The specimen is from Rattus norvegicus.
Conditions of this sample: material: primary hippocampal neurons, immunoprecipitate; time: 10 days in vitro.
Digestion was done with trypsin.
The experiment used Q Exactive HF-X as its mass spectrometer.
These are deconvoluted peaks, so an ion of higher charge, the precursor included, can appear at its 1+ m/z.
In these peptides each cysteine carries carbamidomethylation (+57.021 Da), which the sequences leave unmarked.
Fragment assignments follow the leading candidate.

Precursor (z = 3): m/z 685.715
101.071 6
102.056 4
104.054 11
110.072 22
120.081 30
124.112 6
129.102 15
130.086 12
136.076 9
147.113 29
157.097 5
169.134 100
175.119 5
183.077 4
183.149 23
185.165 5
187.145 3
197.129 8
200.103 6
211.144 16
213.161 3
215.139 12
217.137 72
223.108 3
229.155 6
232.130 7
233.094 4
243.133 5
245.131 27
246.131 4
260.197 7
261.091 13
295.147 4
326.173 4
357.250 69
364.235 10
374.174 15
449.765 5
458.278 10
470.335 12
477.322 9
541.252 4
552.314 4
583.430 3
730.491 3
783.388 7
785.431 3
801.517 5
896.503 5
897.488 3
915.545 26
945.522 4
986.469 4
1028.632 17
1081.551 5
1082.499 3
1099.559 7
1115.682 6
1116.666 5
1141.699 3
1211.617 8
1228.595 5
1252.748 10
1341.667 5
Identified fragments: 101.071: Q immonium | 102.056: E immonium | 104.054: M immonium | 110.072: H immonium | 120.081: F immonium | 129.102: y_1-H2O | 130.086: y_1-NH3 | 147.113: y_1 | 183.149: int(LP-CO) | 187.145: int(IT-CO) | 197.129: int(IT-H2O) | 211.144: int(LP) | 215.139: int(IT) | 217.137: a_2 | 233.094: int(ME-CO) | 243.133: int(EI) | 245.131: b_2 | 260.197: y_2 | 261.091: int(ME) | 357.250: y_3 | 374.174: b_3 | 449.765: y_8-NH3++ | 458.278: y_8++ | 470.335: y_4 | 730.491: y_6 | 801.517: y_7 | 897.488: y_16-NH3++ | 1028.632: y_9 | 1115.682: y_10 | 1252.748: y_11
Proposed peptide: LMEITSQHSLNAFLLPIK
Assignment confidence: very high, 99%
Not ruled out: -
Theoretical neutral mass: 2054.1234 Da | Backbone bonds with an ion: 12 of 17 | Protein: GMP synthase [glutamine-hydrolyzing] (Gmps, Q4V7C6) | Protein positions: 498-515 | Observed mass: 2054.123 Da